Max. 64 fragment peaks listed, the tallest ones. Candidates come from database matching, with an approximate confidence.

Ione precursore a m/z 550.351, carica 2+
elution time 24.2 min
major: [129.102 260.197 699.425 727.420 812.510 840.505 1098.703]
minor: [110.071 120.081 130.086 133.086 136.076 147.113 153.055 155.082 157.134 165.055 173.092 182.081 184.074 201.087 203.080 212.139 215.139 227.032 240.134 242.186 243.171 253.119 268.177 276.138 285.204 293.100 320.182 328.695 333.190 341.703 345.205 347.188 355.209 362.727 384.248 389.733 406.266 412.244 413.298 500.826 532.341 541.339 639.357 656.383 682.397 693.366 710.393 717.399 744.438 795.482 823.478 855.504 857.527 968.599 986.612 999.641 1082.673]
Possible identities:
1. KRKENAIKL | 99%
Elemental formula: C48H90N16O13
Theoretical neutral mass: 1098.6873 Da
Share of listed intensity explained: 57%
Bonds covered: 6 of 8
Precursor neutral mass: 1098.687 Da
Order not shown by the fragments: K1-R2, E4-N5
Annotated peaks: 260.197 [y2]; 285.204 [b2]; 413.298 [b3]; 656.383 [b5]; 328.695 [b5^2+]; 727.420 [b6]; 840.505 [b7]; 968.599 [b8]; 242.186 [y2-18]; 243.171 [y2-17]; 268.177 [b2-17]; 639.357 [b5-17]; 320.182 [b5-17^2+]; 710.393 [b6-17]; 355.209 [b6-18^2+]; 823.478 [b7-17]; 412.244 [b7-17^2+]; 699.425 [a6]; 812.510 [a7]

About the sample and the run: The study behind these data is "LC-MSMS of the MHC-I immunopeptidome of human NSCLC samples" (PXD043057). The sample was prepared from Homo sapiens. Recorded for this sample: material: lung tumor tissue; clinical group: non-small cell lung carcinoma; extract: MHC class I immunoprecipitation (W6/32), eluted peptides. No protease was added before measurement. The experiment used orbitrap as its mass spectrometer.